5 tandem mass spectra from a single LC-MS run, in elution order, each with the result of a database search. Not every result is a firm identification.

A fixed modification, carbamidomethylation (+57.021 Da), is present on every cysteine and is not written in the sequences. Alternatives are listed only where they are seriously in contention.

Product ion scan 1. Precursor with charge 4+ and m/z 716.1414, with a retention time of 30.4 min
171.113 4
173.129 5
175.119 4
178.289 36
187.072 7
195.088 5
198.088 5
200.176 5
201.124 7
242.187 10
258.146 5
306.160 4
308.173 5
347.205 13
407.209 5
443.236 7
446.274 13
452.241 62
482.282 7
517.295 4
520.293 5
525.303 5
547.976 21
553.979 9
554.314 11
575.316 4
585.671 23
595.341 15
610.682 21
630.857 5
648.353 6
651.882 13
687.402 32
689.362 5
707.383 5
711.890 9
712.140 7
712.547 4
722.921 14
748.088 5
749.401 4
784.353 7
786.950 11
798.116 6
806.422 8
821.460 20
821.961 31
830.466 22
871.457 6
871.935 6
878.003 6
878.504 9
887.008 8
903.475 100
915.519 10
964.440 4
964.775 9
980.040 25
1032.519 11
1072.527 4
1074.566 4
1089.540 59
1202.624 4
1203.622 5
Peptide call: GHIINKGEAIGVIAAQSIGEPGTQLTMR
Confidence: 99%
Annotation:
175.119	y1
306.160	y2
407.209	y3
520.293	y4
648.353	y5
749.401	y6
806.422	y7
903.475	y8
452.241	y8^2
1032.519	y9
1089.540	y10
1202.624	y11
195.088	b2
308.173	b3
517.295	b10^2
595.341	b12^2
651.882	b13^2
687.402	b14^2
722.921	b15^2
482.282	b15^3
786.950	b16^2
830.466	b17^2
553.979	b17^3
887.008	b18^2
915.519	b19^2
610.682	b19^3
980.040	b20^2
443.236	y8-18^2
821.460	b17-18^2
878.003	b18-18^2
711.890	p-17^4
171.113	int IG
173.129	int SI-28
187.072	int GE
201.124	int SI
258.146	int SIG
554.314	b17^3 iso1
712.140	p-17^4 iso1
821.961	b17-18^2 iso1
878.504	b18-18^2 iso1
1203.622	y11 iso1

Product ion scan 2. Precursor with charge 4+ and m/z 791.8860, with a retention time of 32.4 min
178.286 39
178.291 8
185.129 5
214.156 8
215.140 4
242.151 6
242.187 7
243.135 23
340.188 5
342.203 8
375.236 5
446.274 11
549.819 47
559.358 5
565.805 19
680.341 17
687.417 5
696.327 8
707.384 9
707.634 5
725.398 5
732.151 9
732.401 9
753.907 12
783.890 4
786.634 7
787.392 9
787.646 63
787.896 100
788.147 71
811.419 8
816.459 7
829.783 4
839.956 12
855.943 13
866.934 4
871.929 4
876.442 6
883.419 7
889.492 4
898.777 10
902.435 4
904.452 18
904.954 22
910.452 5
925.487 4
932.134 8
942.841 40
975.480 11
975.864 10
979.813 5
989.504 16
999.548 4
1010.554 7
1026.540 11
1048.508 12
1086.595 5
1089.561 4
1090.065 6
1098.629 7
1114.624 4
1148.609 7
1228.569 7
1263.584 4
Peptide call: [-17.0265]-QIM[+15.9949]VYTHDSIGLGEDGPTHQAVEQLASLR
Confidence: 90%
Annotation:
375.236	y3
446.274	y4
559.358	y5
687.417	y6
816.459	y7
1114.624	y10
725.398	y13^2
753.907	y14^2
811.419	y15^2
904.452	y17^2
989.504	y19^2
1089.561	y21^2
898.777	y25^3
866.934	y16-18^2
787.392	p-18^4
904.954	y17^2 iso1
1090.065	y21^2 iso1

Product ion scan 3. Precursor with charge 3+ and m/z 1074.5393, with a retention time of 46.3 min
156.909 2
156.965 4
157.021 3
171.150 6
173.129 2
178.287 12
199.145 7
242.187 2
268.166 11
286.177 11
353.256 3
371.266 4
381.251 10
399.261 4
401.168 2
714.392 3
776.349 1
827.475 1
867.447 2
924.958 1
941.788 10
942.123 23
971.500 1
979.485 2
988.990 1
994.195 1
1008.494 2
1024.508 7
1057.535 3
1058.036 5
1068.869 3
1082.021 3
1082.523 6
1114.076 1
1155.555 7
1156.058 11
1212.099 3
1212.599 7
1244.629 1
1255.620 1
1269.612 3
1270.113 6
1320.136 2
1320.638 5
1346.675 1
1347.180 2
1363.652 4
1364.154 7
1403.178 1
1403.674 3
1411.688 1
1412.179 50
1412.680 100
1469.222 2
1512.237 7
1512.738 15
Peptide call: ELSAEGFNFIGTGVSGGEEGALKGPSIMPGGQK
Confidence: 60%
Annotation:
971.500	y10
1057.535	y23^2
1114.076	y24^2
1244.629	y26^2
1346.675	y28^2
1058.036	y23^2 iso1
1347.180	y28^2 iso1

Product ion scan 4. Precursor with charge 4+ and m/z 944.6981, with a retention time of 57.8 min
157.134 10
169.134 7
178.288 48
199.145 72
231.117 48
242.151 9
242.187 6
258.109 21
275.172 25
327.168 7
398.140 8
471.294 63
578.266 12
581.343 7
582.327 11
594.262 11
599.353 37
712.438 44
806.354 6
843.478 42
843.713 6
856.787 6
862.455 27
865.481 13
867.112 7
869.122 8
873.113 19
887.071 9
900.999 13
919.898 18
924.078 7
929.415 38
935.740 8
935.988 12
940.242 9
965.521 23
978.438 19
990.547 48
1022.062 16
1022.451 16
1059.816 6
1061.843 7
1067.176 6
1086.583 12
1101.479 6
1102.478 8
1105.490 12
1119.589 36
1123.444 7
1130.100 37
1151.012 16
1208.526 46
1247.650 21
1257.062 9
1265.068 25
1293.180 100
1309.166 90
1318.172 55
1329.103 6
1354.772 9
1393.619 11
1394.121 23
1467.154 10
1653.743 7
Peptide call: YSM[+15.9949]PVPMMNIINGGEHADNNVDIQEFMIQPVGAK
Confidence: 55%
Alternatives: YSMPVPMM[+15.9949]NIINGGEHADNNVDIQEFMIQPVGAK - 20%; YSMPVPM[+15.9949]MNIINGGEHADNNVDIQEFMIQPVGAK - 10%
The doubt is over which residue is modified.
Annotation for the first candidate:
275.172	y3
471.294	y5
599.353	y6
712.438	y7
843.478	y8
990.547	y9
1119.589	y10
1247.650	y11
398.140	b3
594.262	b5
1101.479	b20^2
1151.012	b21^2
1208.526	b22^2
1265.068	b23^2
1329.103	b24^2
1393.619	b25^2
1467.154	b26^2
582.327	y6-17
978.438	b18-18^2
1394.121	b25^2 iso1

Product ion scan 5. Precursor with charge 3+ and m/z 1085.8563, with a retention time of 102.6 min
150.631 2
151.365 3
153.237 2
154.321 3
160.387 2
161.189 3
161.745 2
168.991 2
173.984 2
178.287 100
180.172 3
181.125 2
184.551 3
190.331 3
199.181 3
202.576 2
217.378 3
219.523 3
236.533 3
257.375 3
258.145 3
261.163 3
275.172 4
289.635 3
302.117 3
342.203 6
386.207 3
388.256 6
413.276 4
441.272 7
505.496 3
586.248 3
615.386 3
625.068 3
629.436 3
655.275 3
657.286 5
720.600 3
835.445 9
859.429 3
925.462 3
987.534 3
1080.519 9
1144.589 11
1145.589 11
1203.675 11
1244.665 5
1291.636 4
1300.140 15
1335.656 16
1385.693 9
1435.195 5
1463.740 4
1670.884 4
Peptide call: GDGEQVAGGETVANWDPHTMPVITEVSGFVR
Confidence: 60%
Annotation:
1203.675	y11
835.445	y15^2
1300.140	y24^2
1335.656	y25^2
586.248	b6
657.286	b7
1291.636	y24-17^2

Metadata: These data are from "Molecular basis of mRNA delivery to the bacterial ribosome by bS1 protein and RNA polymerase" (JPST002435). Material from Escherichia coli was analysed. Experimental condition: fraction: peptide SEC fraction 6. enzyme=trypsin. Spectra were recorded on Orbitrap Fusion Lumos using HCD fragmentation.